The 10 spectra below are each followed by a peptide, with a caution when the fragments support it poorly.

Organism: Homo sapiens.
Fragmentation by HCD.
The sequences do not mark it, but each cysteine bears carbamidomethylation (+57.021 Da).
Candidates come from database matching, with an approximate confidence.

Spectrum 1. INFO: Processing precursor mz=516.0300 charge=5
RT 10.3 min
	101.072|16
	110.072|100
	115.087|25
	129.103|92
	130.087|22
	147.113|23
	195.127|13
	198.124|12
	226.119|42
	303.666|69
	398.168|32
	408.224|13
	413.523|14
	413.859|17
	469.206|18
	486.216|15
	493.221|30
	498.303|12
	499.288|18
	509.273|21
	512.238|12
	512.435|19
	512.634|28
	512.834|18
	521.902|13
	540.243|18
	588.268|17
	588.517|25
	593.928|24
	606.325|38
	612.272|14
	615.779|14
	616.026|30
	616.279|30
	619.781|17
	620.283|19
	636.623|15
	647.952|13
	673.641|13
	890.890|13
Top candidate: PQGDAAQKTDTSHHDQDHPTFNK with an M+1 precursor
Reliability: 40%
Lower-ranked matches: PQGDAAQ[Deamidated]KTDTSHHDQDHPTFNK - 25%; PQGDAAQKTDTSHHDQ[Deamidated]DHPTFNK - 25%
Annotated peaks under the best match: 147.113 = y1; 408.224 = y3; 509.273 = y4; 606.325 = y5; 303.666 = y5^2; 619.781 = y10^2; 413.523 = y10^3; 521.902 = y13^3; 593.928 = y15^3; 636.623 = y16^3; 226.119 = b2; 398.168 = b4; 469.206 = b5; 540.243 = b6; 129.103 = y1-18; 130.087 = y1-17; 198.124 = a2; 512.238 = precursor-18^5; 512.435 = precursor-17^5; 101.072 = Imm-Q; 110.072 = Imm-H; 413.859 = y10^3 M+1; 512.634 = precursor-17^5 M+1; 512.834 = precursor-17^5 M+2; 620.283 = y10^2 M+1

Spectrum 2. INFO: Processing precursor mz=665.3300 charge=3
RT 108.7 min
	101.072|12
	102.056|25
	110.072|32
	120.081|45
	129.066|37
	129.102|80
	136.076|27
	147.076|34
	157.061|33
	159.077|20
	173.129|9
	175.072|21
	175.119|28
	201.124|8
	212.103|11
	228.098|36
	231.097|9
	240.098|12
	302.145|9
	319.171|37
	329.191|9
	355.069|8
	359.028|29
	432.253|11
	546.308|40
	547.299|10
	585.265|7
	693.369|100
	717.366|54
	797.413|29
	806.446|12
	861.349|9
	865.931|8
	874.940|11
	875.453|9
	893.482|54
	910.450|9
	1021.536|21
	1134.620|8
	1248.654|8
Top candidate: SSASTSSHNLQSIFNIGSR with an M+1 precursor
Reliability: 85%
Lower-ranked matches: none close
Matched intensity: 61%
Annotated peaks: 175.119 = y1; 319.171 = y3; 432.253 = y4; 546.308 = y5; 693.369 = y6; 806.446 = y7; 893.482 = y8; 1021.536 = y9; 1134.620 = y10; 1248.654 = y11; 175.072 = b2; 302.145 = y3-17; 865.931 = y16-17^2; 157.061 = b2-18; 228.098 = b3-18; 585.265 = b12-18^2; 147.076 = a2; 159.077 = int(SA); 173.129 = int(SI-28); 201.124 = int(SI); 101.072 = Imm-Q; 110.072 = Imm-H; 120.081 = Imm-F

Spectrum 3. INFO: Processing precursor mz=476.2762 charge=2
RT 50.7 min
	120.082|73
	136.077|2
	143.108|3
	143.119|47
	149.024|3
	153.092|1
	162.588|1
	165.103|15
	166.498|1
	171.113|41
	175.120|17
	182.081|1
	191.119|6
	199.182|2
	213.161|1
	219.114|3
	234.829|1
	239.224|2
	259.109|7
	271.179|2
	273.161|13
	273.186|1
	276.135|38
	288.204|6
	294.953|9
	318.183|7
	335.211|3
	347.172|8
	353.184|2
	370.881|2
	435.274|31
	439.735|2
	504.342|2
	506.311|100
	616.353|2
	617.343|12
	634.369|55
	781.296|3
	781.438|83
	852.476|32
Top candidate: VAFQAFLR
Reliability: 99%
Lower-ranked matches: none close
Precursor error: +4.3 ppm
Matched intensity: 88%
Annotated peaks: 175.120 = y1; 288.204 = y2; 435.274 = y3; 506.311 = y4; 634.369 = y5; 781.438 = y6; 852.476 = y7; 171.113 = b2; 318.183 = b3; 271.179 = y2-17; 617.343 = y5-17; 143.119 = a2; 191.119 = int(AF-28); 219.114 = int(AF); 276.135 = int(FQ); 347.172 = int(AFQ); 120.082 = Imm-F

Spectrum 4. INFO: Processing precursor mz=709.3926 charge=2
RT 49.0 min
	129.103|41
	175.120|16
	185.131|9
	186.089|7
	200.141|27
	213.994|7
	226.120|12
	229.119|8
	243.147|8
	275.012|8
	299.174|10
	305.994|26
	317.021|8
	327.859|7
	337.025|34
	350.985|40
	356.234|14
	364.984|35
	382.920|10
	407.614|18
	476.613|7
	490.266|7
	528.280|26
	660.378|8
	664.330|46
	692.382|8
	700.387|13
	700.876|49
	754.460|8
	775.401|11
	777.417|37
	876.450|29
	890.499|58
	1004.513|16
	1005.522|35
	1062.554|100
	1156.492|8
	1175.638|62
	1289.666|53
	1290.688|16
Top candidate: KNIGDLLSSSIDR
Reliability: 99%
Lower-ranked matches: none close
Precursor error: +9.4 ppm
Matched intensity: 59%
Annotated peaks: 175.120 = y1; 490.266 = y4; 664.330 = y6; 777.417 = y7; 890.499 = y8; 1005.522 = y9; 1062.554 = y10; 1175.638 = y11; 1289.666 = y12; 243.147 = b2; 356.234 = b3; 528.280 = b5; 754.460 = b7; 226.120 = b2-17; 700.387 = precursor-18^2; 700.876 = precursor-17^2; 229.119 = int(DL)

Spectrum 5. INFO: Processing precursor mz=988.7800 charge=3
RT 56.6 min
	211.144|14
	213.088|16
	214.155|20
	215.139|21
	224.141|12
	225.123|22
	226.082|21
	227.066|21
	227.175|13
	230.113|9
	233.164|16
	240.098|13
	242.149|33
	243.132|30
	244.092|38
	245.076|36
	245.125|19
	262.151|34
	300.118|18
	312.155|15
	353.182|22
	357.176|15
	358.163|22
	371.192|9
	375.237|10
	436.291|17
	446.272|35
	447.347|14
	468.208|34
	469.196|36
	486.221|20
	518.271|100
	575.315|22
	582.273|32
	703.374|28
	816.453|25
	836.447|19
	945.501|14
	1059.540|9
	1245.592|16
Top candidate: QIEDLQDQLEDMMEDANEIQEALSR with an M+1 precursor
Reliability: 85%
Lower-ranked matches: none close
Matched intensity: 67%
Annotated peaks: 262.151 = y2; 375.237 = y3; 446.272 = y4; 575.315 = y5; 703.374 = y6; 816.453 = y7; 945.501 = y8; 1059.540 = y9; 242.149 = b2; 371.192 = b3; 486.221 = b4; 245.125 = y2-17; 224.141 = b2-18; 225.123 = b2-17; 353.182 = b3-18; 468.208 = b4-18; 469.196 = b4-17; 582.273 = b5-17; 214.155 = a2; 215.139 = int(IE-28); 227.066 = int(ED-18); 243.132 = int(IE); 244.092 = int(QD); 245.076 = int(ED); 357.176 = int(DLQ); 358.163 = int(IED)

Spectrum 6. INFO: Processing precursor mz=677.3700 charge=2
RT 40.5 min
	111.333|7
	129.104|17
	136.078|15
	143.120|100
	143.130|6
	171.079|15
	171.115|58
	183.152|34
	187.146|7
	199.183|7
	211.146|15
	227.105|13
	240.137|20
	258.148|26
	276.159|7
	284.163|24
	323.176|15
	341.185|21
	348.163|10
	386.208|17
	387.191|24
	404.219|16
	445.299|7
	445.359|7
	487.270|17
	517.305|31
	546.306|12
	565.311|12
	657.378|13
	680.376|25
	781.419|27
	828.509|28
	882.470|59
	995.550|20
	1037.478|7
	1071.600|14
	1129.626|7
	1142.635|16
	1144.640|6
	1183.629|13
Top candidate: AVSTLTTYLQEK
Reliability: 99%
Lower-ranked matches: none close
Precursor error: +4.9 ppm
Matched intensity: 62%
Annotated peaks: 276.159 = y2; 404.219 = y3; 517.305 = y4; 680.376 = y5; 781.419 = y6; 882.470 = y7; 995.550 = y8; 1183.629 = y10; 171.115 = b2; 258.148 = b3; 129.104 = y1-18; 386.208 = y3-18; 387.191 = y3-17; 240.137 = b3-18; 341.185 = b4-18; 143.120 = a2; 136.078 = Imm-Y

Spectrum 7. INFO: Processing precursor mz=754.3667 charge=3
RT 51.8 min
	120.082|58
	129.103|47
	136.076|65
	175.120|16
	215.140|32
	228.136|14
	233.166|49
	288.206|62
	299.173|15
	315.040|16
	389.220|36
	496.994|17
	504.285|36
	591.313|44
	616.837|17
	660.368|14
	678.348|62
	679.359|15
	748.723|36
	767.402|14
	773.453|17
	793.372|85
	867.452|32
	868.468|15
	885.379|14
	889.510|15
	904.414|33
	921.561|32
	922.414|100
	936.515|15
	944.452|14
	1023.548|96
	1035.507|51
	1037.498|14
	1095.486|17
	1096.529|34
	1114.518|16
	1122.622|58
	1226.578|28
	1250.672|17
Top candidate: KFLDPDM[Oxidation]YSLLEDSTSDLR
Reliability: 90%
Lower-ranked matches: none close
Precursor error: +9.4 ppm
Matched intensity: 48%
Annotated peaks: 175.120 = y1; 288.206 = y2; 591.313 = y5; 678.348 = y6; 793.372 = y7; 922.414 = y8; 1035.507 = y9; 504.285 = b4; 1226.578 = b10; 904.414 = y8-18; 1095.486 = b9-18; 120.082 = Imm-F; 136.076 = Imm-Y

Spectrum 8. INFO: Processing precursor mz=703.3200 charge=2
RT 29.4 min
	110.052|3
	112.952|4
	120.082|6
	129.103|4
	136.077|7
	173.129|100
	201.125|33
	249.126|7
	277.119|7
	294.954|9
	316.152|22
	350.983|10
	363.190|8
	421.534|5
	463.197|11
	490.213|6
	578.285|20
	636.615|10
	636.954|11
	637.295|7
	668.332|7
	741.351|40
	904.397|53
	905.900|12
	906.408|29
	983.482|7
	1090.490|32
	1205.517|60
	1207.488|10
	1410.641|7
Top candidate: TVDWYYSQTN[Deamidated]K
Reliability: 95%
Lower-ranked matches: TVDWYYSQ[Deamidated]TNK - 5%
The fragments leave the site open.
Precursor error: +4.0 ppm
Matched intensity: 60%
Annotated peaks under the best match: 363.190 = y3; 578.285 = y5; 741.351 = y6; 1090.490 = y8; 1205.517 = y9; 201.125 = b2; 316.152 = b3; 129.103 = y1-18; 173.129 = a2; 136.077 = Imm-Y

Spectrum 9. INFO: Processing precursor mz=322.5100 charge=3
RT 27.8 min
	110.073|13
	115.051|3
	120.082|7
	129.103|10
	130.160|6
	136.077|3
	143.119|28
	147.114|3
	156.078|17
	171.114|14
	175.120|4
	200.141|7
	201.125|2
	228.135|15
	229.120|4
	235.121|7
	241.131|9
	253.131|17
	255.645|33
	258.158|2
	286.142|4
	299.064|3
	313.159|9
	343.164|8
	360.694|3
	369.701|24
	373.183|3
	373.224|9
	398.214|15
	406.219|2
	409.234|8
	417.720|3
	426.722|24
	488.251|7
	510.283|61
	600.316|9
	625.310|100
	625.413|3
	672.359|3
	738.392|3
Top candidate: LGGLDTRPH
Reliability: 90%
Lower-ranked matches: none close
Precursor error: -0.9 ppm
Matched intensity: 85%
Annotated peaks: 156.078 = y1; 253.131 = y2; 409.234 = y3; 510.283 = y4; 255.645 = y4^2; 625.310 = y5; 313.159 = y5^2; 738.392 = y6; 369.701 = y6^2; 398.214 = y7^2; 426.722 = y8^2; 171.114 = b2; 228.135 = b3; 235.121 = y2-18; 360.694 = y6-18^2; 417.720 = y8-18^2; 143.119 = a2; 200.141 = a3; 115.051 = int(GG); 201.125 = int(LD-28); 229.120 = int(LD); 258.158 = int(TR); 286.142 = int(GLD); 343.164 = int(GGLD); 373.183 = int(DTR); 110.073 = Imm-H

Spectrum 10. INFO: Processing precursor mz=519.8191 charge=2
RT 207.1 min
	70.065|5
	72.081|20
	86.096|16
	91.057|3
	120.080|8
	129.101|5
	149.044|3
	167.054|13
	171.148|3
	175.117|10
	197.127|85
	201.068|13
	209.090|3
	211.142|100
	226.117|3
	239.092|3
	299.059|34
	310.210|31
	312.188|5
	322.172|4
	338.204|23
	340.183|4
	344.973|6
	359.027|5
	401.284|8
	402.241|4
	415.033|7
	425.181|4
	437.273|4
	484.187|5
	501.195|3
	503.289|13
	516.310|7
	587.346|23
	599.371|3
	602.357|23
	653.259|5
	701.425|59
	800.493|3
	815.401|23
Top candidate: [Acetyl]-PVVVVSQLR
Reliability: 99%
Lower-ranked matches: none close
Precursor error: +0.3 ppm
Matched intensity: 51%
Annotated peaks: 175.117 = y1; 503.289 = y4; 602.357 = y5; 701.425 = y6; 800.493 = y7; 338.204 = b3; 437.273 = b4; 211.142 = a2; 310.210 = a3; 70.065 = Imm-P; 72.081 = Imm-V; 86.096 = Imm-L/I